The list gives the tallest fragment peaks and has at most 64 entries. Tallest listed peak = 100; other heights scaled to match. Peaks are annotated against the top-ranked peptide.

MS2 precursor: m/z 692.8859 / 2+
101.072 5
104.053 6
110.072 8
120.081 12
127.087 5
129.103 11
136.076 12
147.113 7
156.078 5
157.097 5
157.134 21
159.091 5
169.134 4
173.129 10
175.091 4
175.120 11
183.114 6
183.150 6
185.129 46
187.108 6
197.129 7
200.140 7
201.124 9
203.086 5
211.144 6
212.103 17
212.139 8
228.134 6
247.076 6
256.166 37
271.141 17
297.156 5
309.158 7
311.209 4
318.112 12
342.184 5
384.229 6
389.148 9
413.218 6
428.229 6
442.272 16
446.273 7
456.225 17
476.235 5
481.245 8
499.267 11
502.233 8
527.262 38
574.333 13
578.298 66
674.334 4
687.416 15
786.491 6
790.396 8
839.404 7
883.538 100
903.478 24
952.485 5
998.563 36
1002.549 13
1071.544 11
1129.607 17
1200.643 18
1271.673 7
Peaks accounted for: 175.120 (y1 +R) | 446.273 (y4 +SAL) | 574.333 (y5 +Q) | 687.416 (y6 +I) | 786.491 (y7 +V) | 883.538 (y8 +P) | 442.272 (y8 2+) | 998.563 (y9 +D) | 1129.607 (y10 +M) | 1200.643 (y11 +A) | 1271.673 (y12 +A) | 185.129 (b2 +IA) | 256.166 (b3 +A) | 502.233 (b5 +MD) | 157.134 (a2) | 169.134 (internal-PV-CO) | 175.091 (internal-AM-CO) | 197.129 (internal-PV) | 203.086 (internal-AM) | 247.076 (internal-MD) | 318.112 (internal-AMD) | 389.148 (internal-AAMD) | 101.072 (Imm-Q) | 104.053 (Imm-M)
Peptide call: IAAMDPVIQSALR [very strong]
Molecular formula: C60H105N17O18S; Error: +2.0 ppm; Matched intensity: 49%
Likely also present: GVNLVLNSLAEEK, charge 2, m/z 693.39; its peaks: 147.113 (y1) | 157.097 (b2) | 271.141 (b3) | 476.235 (y4) | 790.396 (y7) | 903.478 (y8) | 1002.549 (y9)

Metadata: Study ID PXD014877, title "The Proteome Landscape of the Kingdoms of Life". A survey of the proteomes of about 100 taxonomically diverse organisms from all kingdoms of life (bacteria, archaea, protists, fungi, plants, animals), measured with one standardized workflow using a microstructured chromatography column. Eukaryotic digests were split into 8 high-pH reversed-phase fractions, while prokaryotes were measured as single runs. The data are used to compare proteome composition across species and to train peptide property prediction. Recorded for this sample: organism: Gallus gallus; fraction: high-pH fraction 7. Digestion enzyme: trypsin. Instrument: Q Exactive, HCD.